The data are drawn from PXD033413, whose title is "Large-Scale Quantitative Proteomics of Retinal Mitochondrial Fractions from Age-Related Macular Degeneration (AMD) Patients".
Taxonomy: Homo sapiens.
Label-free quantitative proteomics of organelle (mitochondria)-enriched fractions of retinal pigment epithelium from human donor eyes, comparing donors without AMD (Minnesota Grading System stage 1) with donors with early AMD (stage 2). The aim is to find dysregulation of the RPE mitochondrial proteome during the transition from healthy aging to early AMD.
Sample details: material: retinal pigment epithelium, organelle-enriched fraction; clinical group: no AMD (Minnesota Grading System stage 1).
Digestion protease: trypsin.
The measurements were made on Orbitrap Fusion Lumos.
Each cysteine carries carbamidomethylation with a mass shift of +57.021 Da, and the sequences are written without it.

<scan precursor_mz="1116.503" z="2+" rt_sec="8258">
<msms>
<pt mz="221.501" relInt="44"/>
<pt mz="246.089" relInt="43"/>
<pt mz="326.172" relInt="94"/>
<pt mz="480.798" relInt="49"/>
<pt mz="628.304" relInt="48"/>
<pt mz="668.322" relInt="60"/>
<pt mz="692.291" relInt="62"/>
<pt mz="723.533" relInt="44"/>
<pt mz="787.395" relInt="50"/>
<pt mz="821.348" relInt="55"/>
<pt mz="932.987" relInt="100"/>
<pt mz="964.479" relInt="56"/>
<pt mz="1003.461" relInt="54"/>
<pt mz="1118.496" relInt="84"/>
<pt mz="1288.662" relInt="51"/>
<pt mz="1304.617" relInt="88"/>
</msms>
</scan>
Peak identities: 787.395 y6, 1003.461 y8 +SE, 1118.496 y9 +D, 1304.617 y11 +SV, 326.172 b3 +(-17.03)-QIT, 668.322 b6 +LND
Putative peptide: (-17.03)-QITLNDMESVDSEYYNSLK
Reliability: 90%
Lower-ranked matches: nothing close
Intensity explained: 44%
Bonds covered: 6 of 18
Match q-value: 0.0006
Taxon: Homo sapiens
Stretches of unproven order: Q1-T3, L4-D6, M7-E8, S9-V10, S12-E13, Y14-K19